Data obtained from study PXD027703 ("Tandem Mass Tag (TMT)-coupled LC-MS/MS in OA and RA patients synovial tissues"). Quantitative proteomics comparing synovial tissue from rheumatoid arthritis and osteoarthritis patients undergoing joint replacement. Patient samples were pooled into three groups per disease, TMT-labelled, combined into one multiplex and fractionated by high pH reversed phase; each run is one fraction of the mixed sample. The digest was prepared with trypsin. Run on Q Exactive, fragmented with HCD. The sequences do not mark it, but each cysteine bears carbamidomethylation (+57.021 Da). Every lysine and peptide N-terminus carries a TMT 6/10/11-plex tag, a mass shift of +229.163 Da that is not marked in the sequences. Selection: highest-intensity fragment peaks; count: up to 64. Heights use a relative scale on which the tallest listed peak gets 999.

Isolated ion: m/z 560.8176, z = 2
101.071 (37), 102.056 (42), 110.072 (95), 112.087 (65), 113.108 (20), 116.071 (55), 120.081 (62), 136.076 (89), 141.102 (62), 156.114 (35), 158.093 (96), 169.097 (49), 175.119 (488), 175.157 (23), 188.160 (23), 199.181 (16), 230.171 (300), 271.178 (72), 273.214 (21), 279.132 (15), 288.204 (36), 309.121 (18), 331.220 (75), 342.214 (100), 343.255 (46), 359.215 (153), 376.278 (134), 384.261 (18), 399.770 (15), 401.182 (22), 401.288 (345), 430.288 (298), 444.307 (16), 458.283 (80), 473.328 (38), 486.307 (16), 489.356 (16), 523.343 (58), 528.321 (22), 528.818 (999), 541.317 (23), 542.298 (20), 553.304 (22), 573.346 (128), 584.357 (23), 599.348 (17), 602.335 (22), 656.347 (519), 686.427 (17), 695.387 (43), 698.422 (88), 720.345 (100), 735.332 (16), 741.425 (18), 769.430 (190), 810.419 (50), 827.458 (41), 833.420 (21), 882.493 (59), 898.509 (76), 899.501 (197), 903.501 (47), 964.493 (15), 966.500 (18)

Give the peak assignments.
mz,ion
528.818,precursor-CH4SO++
656.347,b4-CH4SO
175.119,y1
401.288,y3
230.171,cleaved tag
430.288,a2
769.430,b5-CH4SO
359.215,b1
720.345,b4
158.093,y1-NH3
698.422,y6-CH4SO
458.283,b2
331.220,a1
271.178,y2-NH3
112.087,imm(R-NH3)
102.056,imm(E)
288.204,y2
541.317,b3-CH4SO
384.261,y3-NH3

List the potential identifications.
EVM[Oxidation]DLLR
Confidence: 98%
Not ruled out: n/a

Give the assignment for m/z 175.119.
The ion y1 accounts for m/z 175.119: the last residue (R), charge 1+.